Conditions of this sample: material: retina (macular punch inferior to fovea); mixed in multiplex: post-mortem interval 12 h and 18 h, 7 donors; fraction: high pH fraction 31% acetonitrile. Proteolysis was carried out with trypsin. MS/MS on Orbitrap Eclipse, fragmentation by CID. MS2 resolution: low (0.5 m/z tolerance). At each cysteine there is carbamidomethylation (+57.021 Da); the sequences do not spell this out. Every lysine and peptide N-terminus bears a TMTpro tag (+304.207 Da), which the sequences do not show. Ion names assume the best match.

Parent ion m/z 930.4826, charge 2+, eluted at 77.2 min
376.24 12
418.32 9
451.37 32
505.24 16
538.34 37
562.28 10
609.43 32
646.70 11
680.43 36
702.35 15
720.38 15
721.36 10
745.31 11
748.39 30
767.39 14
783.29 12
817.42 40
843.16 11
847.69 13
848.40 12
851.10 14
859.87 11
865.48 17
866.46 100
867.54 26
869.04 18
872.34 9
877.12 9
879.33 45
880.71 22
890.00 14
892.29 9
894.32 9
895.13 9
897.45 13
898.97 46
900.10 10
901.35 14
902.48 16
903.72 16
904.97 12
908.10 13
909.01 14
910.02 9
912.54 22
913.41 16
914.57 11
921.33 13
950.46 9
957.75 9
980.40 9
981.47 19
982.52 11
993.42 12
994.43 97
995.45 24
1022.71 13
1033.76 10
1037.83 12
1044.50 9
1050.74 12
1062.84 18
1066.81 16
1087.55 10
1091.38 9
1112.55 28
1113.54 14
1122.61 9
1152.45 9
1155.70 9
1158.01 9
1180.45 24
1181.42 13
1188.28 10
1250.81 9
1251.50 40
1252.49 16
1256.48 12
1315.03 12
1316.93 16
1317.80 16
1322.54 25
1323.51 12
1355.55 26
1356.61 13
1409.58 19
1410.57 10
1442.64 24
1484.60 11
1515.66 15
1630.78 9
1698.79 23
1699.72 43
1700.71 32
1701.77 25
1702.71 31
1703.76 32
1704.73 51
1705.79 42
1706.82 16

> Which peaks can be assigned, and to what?
451.37 y1 +K, 538.34 y2 +S, 609.43 y3 +A, 680.43 y4 +A, 866.46 y5 +W, 981.47 y6 +D, 1112.55 y7 +M, 1355.55 y9 +GW, 1484.60 y10 +E, 376.24 b1 +A, 505.24 b2 +E, 562.28 b3 +G, 748.39 b4 +W, 879.33 b5 +M, 994.43 b6 +D, 1180.45 b7 +W, 1251.50 b8 +A, 1322.54 b9 +A, 1409.58 b10 +S, 720.38 a4, 921.33 precursor-H2O++, 867.54 y5 isotope, 982.52 y6 isotope, 995.45 b6 isotope, 1113.54 y7 isotope, 1181.42 b7 isotope, 1252.49 b8 isotope, 1323.51 b9 isotope, 1356.61 y9 isotope, 1410.57 b10 isotope

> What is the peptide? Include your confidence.
AEGWMDWAASK
Conf.: firm